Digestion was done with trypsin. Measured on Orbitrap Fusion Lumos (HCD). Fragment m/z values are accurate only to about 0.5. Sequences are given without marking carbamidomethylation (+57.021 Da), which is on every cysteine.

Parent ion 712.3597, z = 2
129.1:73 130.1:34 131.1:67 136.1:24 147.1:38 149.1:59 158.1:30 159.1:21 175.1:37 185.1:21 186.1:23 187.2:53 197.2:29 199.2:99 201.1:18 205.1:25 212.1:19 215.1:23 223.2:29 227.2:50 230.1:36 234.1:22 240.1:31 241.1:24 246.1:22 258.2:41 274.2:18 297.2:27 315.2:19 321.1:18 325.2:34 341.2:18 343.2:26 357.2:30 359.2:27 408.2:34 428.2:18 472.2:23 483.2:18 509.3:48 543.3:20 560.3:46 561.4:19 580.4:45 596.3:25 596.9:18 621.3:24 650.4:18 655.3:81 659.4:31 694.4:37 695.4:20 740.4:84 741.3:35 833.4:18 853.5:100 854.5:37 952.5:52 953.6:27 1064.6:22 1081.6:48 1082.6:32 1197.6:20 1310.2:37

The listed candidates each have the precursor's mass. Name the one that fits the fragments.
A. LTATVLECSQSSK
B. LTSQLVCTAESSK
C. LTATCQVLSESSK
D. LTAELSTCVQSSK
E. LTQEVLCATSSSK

Candidate E, LTQEVLCATSSSK. b and y ions matched to peaks: 5 for A, 7 for B, 7 for C, 5 for D and 14 for E.

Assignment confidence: 99%
Fragment assignments: 147.1 [y1 +K] | 234.1 [y2 +S] | 321.1 [y3 +S] | 408.2 [y4 +S] | 509.3 [y5 +T] | 580.4 [y6 +A] | 740.4 [y7 +C] | 853.5 [y8 +L] | 952.5 [y9 +V] | 1081.6 [y10 +E] | 215.1 [b2 +LT] | 343.2 [b3 +Q] | 472.2 [b4 +E] | 129.1 [y1-H2O] | 1064.6 [y10-NH3] | 197.2 [b2-H2O] | 325.2 [b3-H2O] | 187.2 [a2] | 315.2 [a3] | 543.3 [a5] | 741.3 [y7 iso1] | 854.5 [y8 iso1] | 953.6 [y9 iso1] | 1082.6 [y10 iso1]